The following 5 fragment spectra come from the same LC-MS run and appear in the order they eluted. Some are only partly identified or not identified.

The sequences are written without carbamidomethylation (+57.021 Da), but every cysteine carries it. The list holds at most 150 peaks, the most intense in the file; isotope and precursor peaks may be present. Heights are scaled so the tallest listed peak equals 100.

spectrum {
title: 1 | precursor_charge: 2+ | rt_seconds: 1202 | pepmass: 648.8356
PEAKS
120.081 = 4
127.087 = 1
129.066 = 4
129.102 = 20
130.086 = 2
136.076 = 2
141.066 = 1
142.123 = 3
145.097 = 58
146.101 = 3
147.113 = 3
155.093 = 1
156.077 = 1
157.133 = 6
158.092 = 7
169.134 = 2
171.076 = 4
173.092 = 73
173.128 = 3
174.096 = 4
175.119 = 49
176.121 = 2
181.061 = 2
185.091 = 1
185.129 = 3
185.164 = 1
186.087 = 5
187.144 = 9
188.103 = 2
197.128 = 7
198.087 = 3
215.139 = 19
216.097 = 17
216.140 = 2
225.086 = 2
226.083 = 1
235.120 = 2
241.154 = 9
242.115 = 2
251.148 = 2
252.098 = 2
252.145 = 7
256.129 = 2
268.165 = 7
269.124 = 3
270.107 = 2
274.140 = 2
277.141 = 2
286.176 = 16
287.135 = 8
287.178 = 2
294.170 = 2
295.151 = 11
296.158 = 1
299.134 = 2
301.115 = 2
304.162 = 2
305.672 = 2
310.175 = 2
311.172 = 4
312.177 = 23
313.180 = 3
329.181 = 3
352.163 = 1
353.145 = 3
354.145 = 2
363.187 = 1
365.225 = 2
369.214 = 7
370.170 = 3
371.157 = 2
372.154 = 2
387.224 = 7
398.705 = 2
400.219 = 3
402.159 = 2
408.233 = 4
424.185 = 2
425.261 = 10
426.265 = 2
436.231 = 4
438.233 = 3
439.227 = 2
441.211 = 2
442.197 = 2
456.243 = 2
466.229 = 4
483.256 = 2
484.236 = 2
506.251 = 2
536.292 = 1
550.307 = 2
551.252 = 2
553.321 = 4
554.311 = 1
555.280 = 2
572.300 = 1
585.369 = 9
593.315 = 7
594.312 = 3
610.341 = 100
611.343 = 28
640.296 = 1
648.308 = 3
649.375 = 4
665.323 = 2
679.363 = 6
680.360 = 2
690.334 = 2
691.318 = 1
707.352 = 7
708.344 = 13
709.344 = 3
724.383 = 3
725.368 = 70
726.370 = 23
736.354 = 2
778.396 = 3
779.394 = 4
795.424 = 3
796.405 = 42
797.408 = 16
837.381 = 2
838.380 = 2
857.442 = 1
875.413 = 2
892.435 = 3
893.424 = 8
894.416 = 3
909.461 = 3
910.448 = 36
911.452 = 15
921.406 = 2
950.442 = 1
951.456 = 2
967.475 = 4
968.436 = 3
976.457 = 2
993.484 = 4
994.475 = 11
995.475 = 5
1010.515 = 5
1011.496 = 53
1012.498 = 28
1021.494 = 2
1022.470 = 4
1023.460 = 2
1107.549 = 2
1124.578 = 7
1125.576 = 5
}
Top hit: TAITNAN[+0.9840]GQIHR, 0.99
Precursor mass error: -1.2 ppm
Cleavages seen: 10 of 11
Labelled peaks:
- y1, 175.119
- y2, 312.177
- y3, 425.261
- y4, 553.321
- y5, 610.341
- y6, 725.368
- y6^2, 363.187
- y7, 796.405
- y7^2, 398.705
- y8, 910.448
- y9, 1011.496
- y9^2, 506.251
- y10, 1124.578
- b2, 173.092
- b3, 286.176
- b4, 387.224
- b6, 572.300
- y1-17, 158.092
- y2-17, 295.151
- y3-17, 408.233
- y4-17, 536.292
- y5-17, 593.315
- y6-17, 708.344
- y8-17, 893.424
- y9-18, 993.484
- y9-17, 994.475
- y10-17, 1107.549
- b3-18, 268.165
- b4-18, 369.214
- b5-18, 483.256
- b5-17, 484.236
- b6-17, 555.280
- b10-18, 967.475
- a2, 145.097
- int(AI-28), 157.133
- int(AI), 185.129
- int(NA), 186.087
- int(IT-28), 187.144
- int(TN-28), 188.103
- int(IT-18), 197.128
- int(TN-18), 198.087
- int(IT), 215.139
- int(TN), 216.097
- int(IH), 251.148
- int(TNA-18), 269.124
- int(TNA), 287.135
- int(NAN[+0.9840]), 301.115
- int(ITN-18), 311.172
- int(ITN), 329.181
- int(AN[+0.9840]GQ), 372.154
- int(AITN), 400.219
- int(TNAN[+0.9840]), 402.159
- int(GQIH), 436.231
- a2 isotope, 146.101
- b2 isotope, 174.096
- y1 isotope, 176.121
- int(IT) isotope, 216.140
- b3 isotope, 287.178
- y2 isotope, 313.180
- y3 isotope, 426.265
- y5 isotope, 611.343
- y6-17 isotope, 709.344
- y6 isotope, 726.370
- y7 isotope, 797.408
- y8 isotope, 911.452
- y9-17 isotope, 995.475
- y9 isotope, 1012.498
- y10 isotope, 1125.576

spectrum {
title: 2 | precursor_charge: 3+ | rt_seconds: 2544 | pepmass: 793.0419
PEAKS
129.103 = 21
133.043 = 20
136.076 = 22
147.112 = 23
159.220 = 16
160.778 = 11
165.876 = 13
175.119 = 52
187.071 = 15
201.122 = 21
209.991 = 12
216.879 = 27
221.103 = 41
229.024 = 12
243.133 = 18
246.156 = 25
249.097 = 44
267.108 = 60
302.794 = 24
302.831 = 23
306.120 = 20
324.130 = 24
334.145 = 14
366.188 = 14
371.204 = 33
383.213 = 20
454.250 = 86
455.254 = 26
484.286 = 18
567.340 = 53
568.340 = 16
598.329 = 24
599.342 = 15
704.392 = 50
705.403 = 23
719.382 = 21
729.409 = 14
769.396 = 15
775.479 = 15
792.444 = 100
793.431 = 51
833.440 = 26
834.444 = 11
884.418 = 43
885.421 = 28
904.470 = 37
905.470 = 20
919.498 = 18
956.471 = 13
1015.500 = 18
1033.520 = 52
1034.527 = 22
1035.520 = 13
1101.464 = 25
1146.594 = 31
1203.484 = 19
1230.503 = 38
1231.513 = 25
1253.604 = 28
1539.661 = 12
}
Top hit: RVDLNGNDCGELEAEHIAHAR with an M+1 precursor, 0.99
Cleavages seen: 16 of 20
Labelled peaks:
- y1, 175.119
- y2, 246.156
- y3, 383.213
- y4, 454.250
- y5, 567.340
- y6, 704.392
- y7, 833.440
- y8, 904.470
- y9, 1033.520
- y10, 1146.594
- b3, 371.204
- b4, 484.286
- b5, 598.329
- b7, 769.396
- b8, 884.418
- b10, 1101.464
- b11, 1230.503
- y3-17, 366.188
- y9-18, 1015.500
- int(GE), 187.071
- int(EL), 243.133
- int(EH-18), 249.097
- int(EH), 267.108
- imm C(cam), 133.043
- y4 isotope, 455.254
- y5 isotope, 568.340
- y7 isotope, 834.444
- b8 isotope, 885.421
- y8 isotope, 905.470
- y9 isotope, 1034.527
- b11 isotope, 1231.513

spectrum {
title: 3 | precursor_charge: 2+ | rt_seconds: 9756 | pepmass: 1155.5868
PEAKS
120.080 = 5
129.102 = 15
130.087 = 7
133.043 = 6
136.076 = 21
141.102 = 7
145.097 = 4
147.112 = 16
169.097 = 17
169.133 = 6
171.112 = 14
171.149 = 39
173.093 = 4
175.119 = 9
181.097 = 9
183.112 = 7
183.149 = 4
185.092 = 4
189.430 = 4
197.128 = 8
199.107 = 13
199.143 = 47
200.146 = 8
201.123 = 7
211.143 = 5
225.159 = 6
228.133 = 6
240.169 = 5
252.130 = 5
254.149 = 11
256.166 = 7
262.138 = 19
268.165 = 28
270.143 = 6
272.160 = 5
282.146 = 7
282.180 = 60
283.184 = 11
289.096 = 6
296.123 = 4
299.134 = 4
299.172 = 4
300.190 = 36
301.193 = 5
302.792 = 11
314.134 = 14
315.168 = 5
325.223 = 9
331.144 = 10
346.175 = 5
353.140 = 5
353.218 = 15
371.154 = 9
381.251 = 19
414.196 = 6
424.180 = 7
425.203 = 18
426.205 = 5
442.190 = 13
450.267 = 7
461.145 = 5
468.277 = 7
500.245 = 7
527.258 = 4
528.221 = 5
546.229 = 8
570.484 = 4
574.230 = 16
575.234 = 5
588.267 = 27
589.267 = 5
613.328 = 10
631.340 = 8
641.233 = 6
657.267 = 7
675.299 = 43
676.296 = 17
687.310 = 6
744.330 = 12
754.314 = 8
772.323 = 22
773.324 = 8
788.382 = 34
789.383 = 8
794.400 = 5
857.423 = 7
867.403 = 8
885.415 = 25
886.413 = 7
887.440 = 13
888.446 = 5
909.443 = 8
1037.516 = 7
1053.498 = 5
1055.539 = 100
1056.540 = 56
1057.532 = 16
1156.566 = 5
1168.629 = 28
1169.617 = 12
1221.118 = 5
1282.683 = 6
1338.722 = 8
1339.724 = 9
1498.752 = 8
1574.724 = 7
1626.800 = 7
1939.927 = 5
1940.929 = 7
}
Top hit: VVTAPTN[+0.9840]GACGIIPAVLSYYDK, 0.90
Precursor mass error: -1.0 ppm
Cleavages seen: 16 of 21
Labelled peaks:
- y1, 147.112
- y2, 262.138
- y3, 425.203
- y4, 588.267
- y5, 675.299
- y6, 788.382
- y7, 887.440
- y9, 1055.539
- y10, 1168.629
- y12, 1338.722
- y13, 1498.752
- y15, 1626.800
- y18, 1939.927
- b2, 199.143
- b3, 300.190
- b5, 468.277
- y1-18, 129.102
- y1-17, 130.087
- y9-18, 1037.516
- b3-18, 282.180
- b4-18, 353.218
- b5-18, 450.267
- b9-18, 794.400
- a2, 171.149
- int(AP-28), 141.102
- int(TA-28), 145.097
- int(AP), 169.097
- int(GI), 171.112
- int(TA), 173.093
- int(PT-18), 181.097
- int(VT-18), 183.112
- int(IP-28), 183.149
- int(PT), 199.107
- int(VT), 201.123
- int(IP), 211.143
- int(VTA-18), 254.149
- int(PAV), 268.165
- int(TAP), 270.143
- int(VTA), 272.160
- int(GAC), 289.096
- int(PTN[+0.9840]-18), 296.123
- int(PTN[+0.9840]), 314.134
- int(CGI), 331.144
- int(PTN[+0.9840]G), 371.154
- int(PTN[+0.9840]GA), 442.190
- int(PAVLSY), 631.340
- imm C(cam), 133.043
- imm Y, 136.076
- b2 isotope, 200.146
- b3-18 isotope, 283.184
- b3 isotope, 301.193
- y3 isotope, 426.205
- y4 isotope, 589.267
- y5 isotope, 676.296
- y6 isotope, 789.383
- y7 isotope, 888.446
- y9 isotope, 1056.540
- y12 isotope, 1339.724
- y18 isotope, 1940.929

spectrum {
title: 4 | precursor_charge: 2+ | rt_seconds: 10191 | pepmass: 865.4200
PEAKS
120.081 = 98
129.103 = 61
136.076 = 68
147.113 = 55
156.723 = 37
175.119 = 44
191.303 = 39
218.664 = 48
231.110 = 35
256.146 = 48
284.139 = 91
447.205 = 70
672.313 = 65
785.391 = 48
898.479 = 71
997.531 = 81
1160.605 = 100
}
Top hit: N[+0.9840]GNPWYVLIYGNYR, 0.70 or NGN[+0.9840]PWYVLIYGNYR, 0.20
Labelled peaks, assuming the first:
- y1, 175.119
- y5, 672.313
- y6, 785.391
- y7, 898.479
- y8, 997.531
- y9, 1160.605
- int(PW-28), 256.146
- int(PW), 284.139
- int(PWY), 447.205
- imm Y, 136.076

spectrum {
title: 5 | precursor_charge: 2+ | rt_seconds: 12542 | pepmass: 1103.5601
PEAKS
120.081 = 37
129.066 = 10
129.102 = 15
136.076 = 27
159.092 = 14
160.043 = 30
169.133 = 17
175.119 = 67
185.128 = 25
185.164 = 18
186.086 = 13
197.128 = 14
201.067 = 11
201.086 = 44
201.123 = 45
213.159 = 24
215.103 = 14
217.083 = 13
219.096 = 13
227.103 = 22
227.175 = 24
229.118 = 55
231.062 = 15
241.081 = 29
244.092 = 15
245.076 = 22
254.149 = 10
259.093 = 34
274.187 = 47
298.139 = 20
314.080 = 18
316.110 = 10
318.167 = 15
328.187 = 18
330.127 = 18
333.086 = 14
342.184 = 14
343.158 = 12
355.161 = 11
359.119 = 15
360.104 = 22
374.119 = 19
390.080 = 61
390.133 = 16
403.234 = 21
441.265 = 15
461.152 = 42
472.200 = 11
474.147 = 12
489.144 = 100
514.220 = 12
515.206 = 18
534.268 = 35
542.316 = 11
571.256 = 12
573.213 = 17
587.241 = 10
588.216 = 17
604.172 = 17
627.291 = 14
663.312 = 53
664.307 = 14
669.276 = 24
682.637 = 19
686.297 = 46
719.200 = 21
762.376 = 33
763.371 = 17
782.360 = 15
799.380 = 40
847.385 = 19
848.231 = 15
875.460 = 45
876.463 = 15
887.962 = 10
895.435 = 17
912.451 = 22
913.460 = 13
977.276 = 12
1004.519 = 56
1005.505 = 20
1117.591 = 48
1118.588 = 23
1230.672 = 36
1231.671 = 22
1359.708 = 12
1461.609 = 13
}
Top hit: IDNEDVLIM[+15.9949]SESDILAIVEA with an M+1 precursor, 0.85
Cleavages seen: 9 of 19
Labelled peaks:
- y2, 219.096
- y3, 318.167
- b2, 229.118
- b3, 343.158
- b4, 472.200
- b5, 587.241
- b6, 686.297
- b7, 799.380
- b8, 912.451
- y2-18, 201.086
- b6-17, 669.276
- b7-17, 782.360
- b8-17, 895.435
- a2, 201.123
- b8 isotope, 913.460

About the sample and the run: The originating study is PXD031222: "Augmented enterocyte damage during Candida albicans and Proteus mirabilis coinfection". Species listed for the study: Candida albicans and Proteus mirabilis HI4320. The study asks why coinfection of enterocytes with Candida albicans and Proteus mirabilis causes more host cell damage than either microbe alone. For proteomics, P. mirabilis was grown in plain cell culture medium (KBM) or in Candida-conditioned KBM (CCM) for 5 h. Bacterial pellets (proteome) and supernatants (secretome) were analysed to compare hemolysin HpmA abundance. Sample details: strain: HI4320; medium: KBM cell culture medium; treatment: none (unconditioned medium); time: 5 h. Digestion was done with trypsin. MS instrument: Q Exactive HF.